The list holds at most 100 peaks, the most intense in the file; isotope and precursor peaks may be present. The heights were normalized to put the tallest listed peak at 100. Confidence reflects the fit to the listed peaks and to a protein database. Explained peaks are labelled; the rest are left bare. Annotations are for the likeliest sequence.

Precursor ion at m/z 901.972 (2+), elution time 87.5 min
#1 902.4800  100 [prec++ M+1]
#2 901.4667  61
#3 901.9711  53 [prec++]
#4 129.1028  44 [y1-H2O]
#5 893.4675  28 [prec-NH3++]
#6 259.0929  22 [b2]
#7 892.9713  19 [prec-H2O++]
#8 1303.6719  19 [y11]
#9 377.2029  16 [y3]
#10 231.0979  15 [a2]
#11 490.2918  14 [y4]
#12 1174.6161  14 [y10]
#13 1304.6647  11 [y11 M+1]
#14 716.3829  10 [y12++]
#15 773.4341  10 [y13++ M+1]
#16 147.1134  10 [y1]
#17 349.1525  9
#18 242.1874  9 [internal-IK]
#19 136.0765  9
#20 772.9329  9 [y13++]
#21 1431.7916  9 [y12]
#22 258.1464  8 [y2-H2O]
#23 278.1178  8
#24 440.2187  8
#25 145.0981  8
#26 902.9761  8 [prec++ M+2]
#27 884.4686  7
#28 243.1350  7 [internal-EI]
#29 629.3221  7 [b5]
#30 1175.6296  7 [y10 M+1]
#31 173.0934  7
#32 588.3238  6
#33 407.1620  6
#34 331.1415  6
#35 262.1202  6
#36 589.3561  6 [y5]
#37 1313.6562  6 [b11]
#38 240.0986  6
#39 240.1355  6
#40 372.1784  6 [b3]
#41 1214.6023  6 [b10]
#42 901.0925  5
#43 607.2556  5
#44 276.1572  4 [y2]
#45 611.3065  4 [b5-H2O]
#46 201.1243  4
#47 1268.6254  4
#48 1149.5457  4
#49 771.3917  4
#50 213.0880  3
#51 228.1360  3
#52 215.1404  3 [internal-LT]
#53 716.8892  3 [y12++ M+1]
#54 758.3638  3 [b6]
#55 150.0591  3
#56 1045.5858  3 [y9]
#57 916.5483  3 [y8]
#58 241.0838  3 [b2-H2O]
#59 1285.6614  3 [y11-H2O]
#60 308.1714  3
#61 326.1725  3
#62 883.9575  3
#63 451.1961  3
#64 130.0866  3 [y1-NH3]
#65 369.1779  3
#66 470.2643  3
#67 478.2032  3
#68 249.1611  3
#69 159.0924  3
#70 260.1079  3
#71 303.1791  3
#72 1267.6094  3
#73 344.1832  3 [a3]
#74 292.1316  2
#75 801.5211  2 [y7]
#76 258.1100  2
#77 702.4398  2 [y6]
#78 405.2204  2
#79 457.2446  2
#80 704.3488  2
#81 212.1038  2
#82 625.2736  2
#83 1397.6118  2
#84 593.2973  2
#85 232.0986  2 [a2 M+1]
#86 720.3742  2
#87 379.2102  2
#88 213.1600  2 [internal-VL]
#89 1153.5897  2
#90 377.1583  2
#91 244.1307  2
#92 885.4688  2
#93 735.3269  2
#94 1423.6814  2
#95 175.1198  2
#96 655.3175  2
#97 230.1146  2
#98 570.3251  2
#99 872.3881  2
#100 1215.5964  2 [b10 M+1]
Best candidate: EEIKEEEDVLVLTEK, 99%
Mods: none; Chemical formula: C78H131N17O31; Monoisotopic mass: 1801.9197 Da; Matched intensity: 65%; Bonds covered: 13 of 14; Protein: Protein disulfide-isomerase (NEMVEDRAFT_v1g118540, A7SHH5); Taxon: Nematostella vectensis; Peptide ends: one end was not made by the enzyme

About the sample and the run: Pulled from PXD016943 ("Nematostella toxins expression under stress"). organism=Nematostella vectensis. Experimental condition: material: whole polyps (3 females pooled); strain: North Carolina population; treatment: control (20 °C, normal conditions). The enzyme used for digestion was trypsin. These are HCD spectra acquired on Q Exactive.